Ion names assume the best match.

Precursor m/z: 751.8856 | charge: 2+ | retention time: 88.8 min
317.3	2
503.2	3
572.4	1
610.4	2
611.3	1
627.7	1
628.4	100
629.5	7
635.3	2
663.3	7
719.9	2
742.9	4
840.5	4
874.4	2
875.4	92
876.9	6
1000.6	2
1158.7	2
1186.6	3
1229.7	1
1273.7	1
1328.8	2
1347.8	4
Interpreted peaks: b1 317.3, b2 503.2, y6-18 610.4, y6 628.4, y6 13C 629.5, b3 663.3, p-18^2 742.9, y8 840.5, b5 875.4, y9 1000.6, b8 1158.7, y10 1186.6, b9 1229.7, b10 1328.8
Best candidate: [TMT6plex]-SWC[Carbamidomethyl]PDPSVAVR, 99%
Theoretical neutral mass: 1501.7550 Da | Error: +1.1 ppm | Explained intensity: 92% | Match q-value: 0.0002 | Source protein: E3 ubiquitin-protein ligase HERC2 (PAPYR_6903, A0ABQ8UH86) | Location: 132-142 | Precursor neutral mass: 1501.757 Da

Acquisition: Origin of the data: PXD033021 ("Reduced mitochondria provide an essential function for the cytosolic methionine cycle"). The sample was prepared from Paratrimastix pyriformis. Cleavage enzyme: trypsin. Which instrument and fragmentation? Orbitrap Fusion and CID. Expect fragment mass errors of up to 0.5 m/z.